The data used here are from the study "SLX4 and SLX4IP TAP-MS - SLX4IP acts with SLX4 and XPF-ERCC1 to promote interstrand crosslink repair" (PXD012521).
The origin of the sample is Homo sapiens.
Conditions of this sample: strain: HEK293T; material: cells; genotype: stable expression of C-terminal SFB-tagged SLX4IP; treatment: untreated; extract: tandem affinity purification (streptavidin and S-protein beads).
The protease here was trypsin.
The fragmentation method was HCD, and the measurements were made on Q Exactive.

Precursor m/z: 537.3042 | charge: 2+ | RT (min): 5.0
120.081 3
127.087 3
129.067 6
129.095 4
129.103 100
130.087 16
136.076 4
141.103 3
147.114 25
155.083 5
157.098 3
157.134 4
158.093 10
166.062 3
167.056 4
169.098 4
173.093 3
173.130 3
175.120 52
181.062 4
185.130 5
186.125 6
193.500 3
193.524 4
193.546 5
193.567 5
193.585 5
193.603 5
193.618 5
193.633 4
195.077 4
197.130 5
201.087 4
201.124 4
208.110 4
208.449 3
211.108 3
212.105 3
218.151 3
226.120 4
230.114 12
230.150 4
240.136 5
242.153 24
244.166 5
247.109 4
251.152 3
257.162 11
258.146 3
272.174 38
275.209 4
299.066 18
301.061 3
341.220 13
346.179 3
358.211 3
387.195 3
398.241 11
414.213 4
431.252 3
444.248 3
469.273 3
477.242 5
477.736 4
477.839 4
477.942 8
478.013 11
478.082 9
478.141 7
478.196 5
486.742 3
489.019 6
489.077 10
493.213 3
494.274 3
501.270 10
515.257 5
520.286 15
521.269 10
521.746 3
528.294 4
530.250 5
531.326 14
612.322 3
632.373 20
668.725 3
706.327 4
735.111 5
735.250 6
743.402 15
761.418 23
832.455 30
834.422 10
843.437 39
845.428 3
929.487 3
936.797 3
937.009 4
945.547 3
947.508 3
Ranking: {"GALAETGAGAKK": "99%"}
Modifications: none
Molecular formula: C45H80N14O16
Monoisotopic mass: 1072.5877 Da
Mass error: +5.7 ppm
Explained intensity: 36%
Cleavages seen: 7 of 11
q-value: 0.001
Precursor neutral mass: 1072.594 Da
Annotation:
- 129.067: b2
- 129.103: y1-18
- 130.087: y1-17
- 147.114: y1
- 212.105: internal TGA-18
- 230.114: internal TGA
- 242.153: b3
- 257.162: internal GAK
- 275.209: y2
- 528.294: precursor-18(2+)
- 531.326: y6
- 632.373: y7
- 743.402: y8-18
- 761.418: y8
- 832.455: y9
- 945.547: y10